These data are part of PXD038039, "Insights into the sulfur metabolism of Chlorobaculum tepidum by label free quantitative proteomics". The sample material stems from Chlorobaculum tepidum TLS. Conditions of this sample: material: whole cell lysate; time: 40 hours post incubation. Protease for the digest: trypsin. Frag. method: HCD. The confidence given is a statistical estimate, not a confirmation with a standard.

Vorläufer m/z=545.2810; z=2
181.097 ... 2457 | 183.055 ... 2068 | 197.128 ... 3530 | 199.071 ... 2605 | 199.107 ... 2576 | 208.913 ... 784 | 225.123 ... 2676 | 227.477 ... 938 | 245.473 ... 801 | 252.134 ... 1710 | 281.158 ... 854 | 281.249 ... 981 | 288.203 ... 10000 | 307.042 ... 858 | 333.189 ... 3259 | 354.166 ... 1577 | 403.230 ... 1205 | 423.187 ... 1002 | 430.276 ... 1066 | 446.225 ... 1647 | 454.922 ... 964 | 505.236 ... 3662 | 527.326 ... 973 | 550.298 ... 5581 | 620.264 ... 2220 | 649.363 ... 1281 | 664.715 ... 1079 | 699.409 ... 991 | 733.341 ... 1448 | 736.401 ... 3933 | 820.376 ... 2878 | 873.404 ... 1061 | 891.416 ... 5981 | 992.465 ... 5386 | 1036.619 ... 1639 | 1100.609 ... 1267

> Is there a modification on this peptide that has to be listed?
Yes. Modification(s): cyclisation to pyroglutamate on the N-terminus.

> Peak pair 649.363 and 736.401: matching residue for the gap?
The peaks are 87.038 apart, matching serine (S) with residue mass 87.032.

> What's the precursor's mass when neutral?
1088.547 Da, calculated as (m/z − 1.00728) × 2.

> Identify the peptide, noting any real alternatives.
(-17.03)-QLESVFDIR
Posterior probability: 0.99

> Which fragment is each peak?
y2 (288.20), y3 (403.23), y4 (550.30), y5 (649.36), y6 (736.40), b2 (225.12), b3 (354.17), b4-18 (423.19), a2 (197.13)

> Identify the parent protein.
Vitamin B12-dependent ribonucleotide reductase (CT0578, Q8KEV4), residues 722 to 730.

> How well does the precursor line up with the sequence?
-2.5 ppm, based on a calculated m/z of 545.2824.

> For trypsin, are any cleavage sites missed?
Missed cleavages: none.

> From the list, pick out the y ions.
y2, y3, y4, y5 and y6.